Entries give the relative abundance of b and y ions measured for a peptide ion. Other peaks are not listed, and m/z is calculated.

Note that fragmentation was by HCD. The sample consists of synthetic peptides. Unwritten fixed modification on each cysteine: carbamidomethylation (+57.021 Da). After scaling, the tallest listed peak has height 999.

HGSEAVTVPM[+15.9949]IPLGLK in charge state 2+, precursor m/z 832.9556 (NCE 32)
#1 147.113: 173 <y1>
#2 195.088: 540 <b2>
#3 260.197: 75 <y2>
#4 282.120: 117 <b3>
#5 317.218: 215 <y3>
#6 411.162: 181 <b4>
#7 430.302: 39 <y4>
#8 482.199: 299 <b5>
#9 527.355: 999 <y5>
#10 581.268: 399 <b6>
#11 640.439: 74 <y6>
#12 682.315: 188 <b7>
#13 781.384: 556 <b8>
#14 884.527: 660 <y8>
#15 983.596: 95 <y9>
#16 1025.472: 95 <b10>
#17 1084.643: 187 <y10>
#18 1138.556: 155 <b11>
#19 1183.712: 34 <y11>
#20 1470.824: 36 <y14>
#21 1527.845: 74 <y15>

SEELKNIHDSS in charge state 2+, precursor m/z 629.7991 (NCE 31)
#1 106.050: 19 <y1>
#2 193.082: 72 <y2>
#3 217.082: 865 <b2>
#4 308.109: 52 <y3>
#5 346.124: 736 <b3>
#6 400.698: 12 <y7++>
#7 445.168: 495 <y4>
#8 457.241: 83 <y8++>
#9 459.209: 159 <b4>
#10 476.248: 276 <b8++>
#11 521.762: 145 <y9++>
#12 533.762: 999 <b9++>
#13 558.252: 96 <y5>
#14 577.278: 352 <b10++>
#15 586.283: 143 <y10++>
#16 587.304: 72 <b5>
#17 672.295: 247 <y6>
#18 701.346: 121 <b6>
#19 800.390: 416 <y7>
#20 814.430: 300 <b7>
#21 913.474: 240 <y8>
#22 951.489: 140 <b8>
#23 1042.516: 184 <y9>
#24 1066.516: 28 <b9>

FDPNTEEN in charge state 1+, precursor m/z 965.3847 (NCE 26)
#1 133.061: 14 <y1>
#2 262.103: 49 <y2>
#3 263.103: 15 <b2>
#4 391.146: 19 <y3>
#5 474.198: 78 <b4>
#6 492.194: 69 <y4>
#7 575.246: 165 <b5>
#8 606.237: 24 <y5>
#9 703.289: 999 <y6>
#10 704.289: 261 <b6>
#11 818.316: 40 <y7>
#12 833.331: 249 <b7>

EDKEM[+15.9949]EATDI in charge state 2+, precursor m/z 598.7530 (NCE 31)
#1 132.102: 638 <y1>
#2 247.129: 999 <y2>
#3 348.177: 170 <y3>
#4 419.214: 39 <y4>
#5 502.214: 118 <b4>
#6 649.250: 50 <b5>
#7 778.292: 136 <b6>
#8 849.329: 138 <b7>
#9 950.377: 127 <b8>
#10 1065.404: 292 <b9>

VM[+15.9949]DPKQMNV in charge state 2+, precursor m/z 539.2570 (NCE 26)
#1 118.086: 309 <y1>
#2 232.129: 642 <y2>
#3 247.111: 476 <b2>
#4 362.138: 450 <b3>
#5 480.717: 540 <b8++>
#6 716.376: 999 <y6>
#7 831.403: 952 <y7>

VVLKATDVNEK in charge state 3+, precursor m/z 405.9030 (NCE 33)
#1 147.113: 138 <y1>
#2 199.144: 134 <b2>
#3 276.155: 132 <y2>
#4 390.198: 350 <y3>
#5 452.740: 439 <y8++>
#6 489.267: 295 <y4>
#7 509.282: 112 <y9++>
#8 511.360: 12 <b5>
#9 558.817: 65 <y10++>
#10 604.294: 162 <y5>
#11 705.341: 329 <y6>
#12 727.435: 27 <b7>
#13 776.378: 999 <y7>
#14 904.473: 271 <y8>
#15 1017.557: 20 <y9>

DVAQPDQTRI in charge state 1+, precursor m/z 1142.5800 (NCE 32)
#1 215.103: 72 <b2>
#2 286.140: 56 <b3>
#3 288.203: 37 <y2>
#4 389.251: 54 <y3>
#5 414.198: 69 <b4>
#6 517.309: 999 <y4>
#7 729.389: 158 <y6>
#8 855.384: 28 <b8>
#9 857.448: 40 <y7>
#10 928.485: 70 <y8>
#11 1011.485: 124 <b9>
#12 1027.553: 976 <y9>

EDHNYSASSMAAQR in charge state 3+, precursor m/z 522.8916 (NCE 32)
#1 175.119: 105 <y1>
#2 187.611: 10 <y3++>
#3 223.130: 12 <y4++>
#4 245.077: 18 <b2>
#5 288.650: 41 <y5++>
#6 303.178: 75 <y2>
#7 332.166: 16 <y6++>
#8 373.641: 25 <b6++>
#9 374.215: 422 <y3>
#10 382.136: 39 <b3>
#11 409.159: 21 <b7++>
#12 445.252: 999 <y4>
#13 496.179: 99 <b4>
#14 576.292: 378 <y5>
#15 659.242: 125 <b5>
#16 663.324: 296 <y6>
#17 746.274: 117 <b6>
#18 750.356: 225 <y7>
#19 817.311: 132 <b7>
#20 821.393: 53 <y8>
#21 904.343: 56 <b8>
#22 908.425: 8 <y9>
#23 991.375: 60 <b9>

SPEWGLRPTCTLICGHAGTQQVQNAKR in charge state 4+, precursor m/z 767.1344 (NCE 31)
#1 175.119: 212 <y1>
#2 185.092: 394 <b2>
#3 308.680: 28 <y5++>
#4 314.135: 425 <b3>
#5 488.294: 51 <y4>
#6 500.214: 41 <b4>
#7 600.826: 116 <y11++>
#8 616.353: 268 <y5>
#9 643.303: 112 <b11++>
#10 665.317: 41 <b18+++>
#11 669.355: 104 <y12++>
#12 697.866: 142 <y13++>
#13 699.845: 121 <b12++>
#14 715.421: 109 <y6>
#15 747.372: 56 <y20+++>
#16 756.387: 50 <b13++>
#17 777.881: 403 <y14++>
#18 799.406: 144 <y21+++>
#19 826.421: 170 <b7>
#20 834.423: 273 <y15++>
#21 837.101: 110 <y22+++>
#22 843.480: 128 <y7>
#23 856.108: 948 <y23+++>
#24 890.965: 53 <y16++>
#25 918.134: 999 <y24+++>
#26 933.443: 121 <b16++>
#27 941.489: 116 <y17++>
#28 961.148: 430 <y25+++>
#29 993.499: 109 <y26+++>
#30 1021.505: 56 <y18++>
#31 1129.607: 196 <y10>
#32 1200.644: 134 <y11>

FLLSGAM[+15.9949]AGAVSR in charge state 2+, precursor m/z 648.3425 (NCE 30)
#1 175.119: 74 <y1>
#2 261.160: 999 <b2>
#3 262.151: 132 <y2>
#4 354.179: 82 <y7++>
#5 361.219: 58 <y3>
#6 374.244: 117 <b3>
#7 389.697: 36 <y8++>
#8 418.208: 34 <y9++>
#9 432.257: 45 <y4>
#10 461.276: 54 <b4>
#11 461.724: 173 <y10++>
#12 489.278: 251 <y5>
#13 518.266: 279 <y11++>
#14 560.315: 256 <y6>
#15 707.350: 222 <y7>
#16 778.388: 134 <y8>
#17 835.409: 461 <y9>
#18 922.441: 865 <y10>
#19 1035.525: 469 <y11>

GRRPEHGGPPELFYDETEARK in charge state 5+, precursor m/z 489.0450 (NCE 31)
#1 147.113: 10 <y1>
#2 245.133: 8 <y6+++>
#3 245.133: 8 <b6+++>
#4 264.140: 13 <b7+++>
#5 283.148: 135 <b8+++>
#6 298.667: 7 <b5++>
#7 302.674: 10 <y5++>
#8 303.214: 7 <y2>
#9 315.499: 46 <b9+++>
#10 347.849: 5 <b10+++>
#11 367.196: 22 <y6++>
#12 367.196: 22 <b6++>
#13 370.231: 6 <b3>
#14 374.251: 40 <y3>
#15 386.852: 16 <y9+++>
#16 390.864: 43 <b11+++>
#17 395.707: 9 <b7++>
#18 424.218: 999 <b8++>
#19 428.558: 6 <b12+++>
#20 472.744: 84 <b9++>
#21 503.294: 34 <y4>
#22 506.241: 175 <y8++>
#23 521.271: 12 <b10++>
#24 532.263: 4 <y13+++>
#25 570.277: 3 <y15+++>
#26 570.278: 3 <b15+++>
#27 579.775: 193 <y9++>
#28 585.792: 480 <b11++>
#29 596.326: 6 <b5>
#30 604.341: 59 <y5>
#31 636.317: 100 <y10++>
#32 642.334: 110 <b12++>
#33 700.838: 28 <y11++>
#34 715.868: 15 <b13++>
#35 733.384: 61 <y6>
#36 733.385: 61 <b6>
#37 749.365: 43 <y12++>
#38 848.411: 118 <y7>
#39 854.912: 3 <y15++>
#40 854.913: 3 <b15++>
#41 1011.474: 66 <y8>
#42 1158.543: 22 <y9>
#43 1271.627: 6 <y10>